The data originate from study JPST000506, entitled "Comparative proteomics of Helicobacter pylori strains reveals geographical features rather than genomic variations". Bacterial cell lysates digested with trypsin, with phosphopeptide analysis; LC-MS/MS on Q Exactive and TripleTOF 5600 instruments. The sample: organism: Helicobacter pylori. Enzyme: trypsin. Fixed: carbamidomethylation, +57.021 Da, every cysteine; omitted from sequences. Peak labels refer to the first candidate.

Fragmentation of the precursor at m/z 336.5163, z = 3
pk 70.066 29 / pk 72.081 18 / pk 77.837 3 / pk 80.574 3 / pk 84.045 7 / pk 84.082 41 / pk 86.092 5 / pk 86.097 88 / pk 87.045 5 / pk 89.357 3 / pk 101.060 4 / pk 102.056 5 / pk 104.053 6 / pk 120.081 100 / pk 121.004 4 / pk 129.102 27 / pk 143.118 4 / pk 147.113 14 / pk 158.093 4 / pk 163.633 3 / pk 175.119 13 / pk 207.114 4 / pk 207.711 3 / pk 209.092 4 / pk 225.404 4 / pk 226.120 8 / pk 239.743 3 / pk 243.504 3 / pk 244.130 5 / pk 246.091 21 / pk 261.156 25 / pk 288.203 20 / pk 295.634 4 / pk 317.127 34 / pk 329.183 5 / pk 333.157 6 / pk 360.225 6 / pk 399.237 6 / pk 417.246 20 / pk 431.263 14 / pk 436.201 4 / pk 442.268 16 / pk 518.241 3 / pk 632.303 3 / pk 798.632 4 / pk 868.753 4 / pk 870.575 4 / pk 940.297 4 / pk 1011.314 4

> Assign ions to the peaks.
147.113 = y1 | 261.156 = y2 | 360.225 = y3 | 431.263 = y4 | 246.091 = b2 | 317.127 = b3 | 129.102 = y1-H2O | 244.130 = y2-NH3 | 333.157 = internal NAF | 72.081 = immonium V | 84.082 = immonium K-NH3 | 86.097 = immonium L/I | 104.053 = immonium M | 120.081 = immonium F

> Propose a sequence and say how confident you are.
MNAFLAVNK 0.99

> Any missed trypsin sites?
None present.

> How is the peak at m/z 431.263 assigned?
m/z 431.263 is assigned as y4, that is, the last 4 residues (AVNK), charge 1+.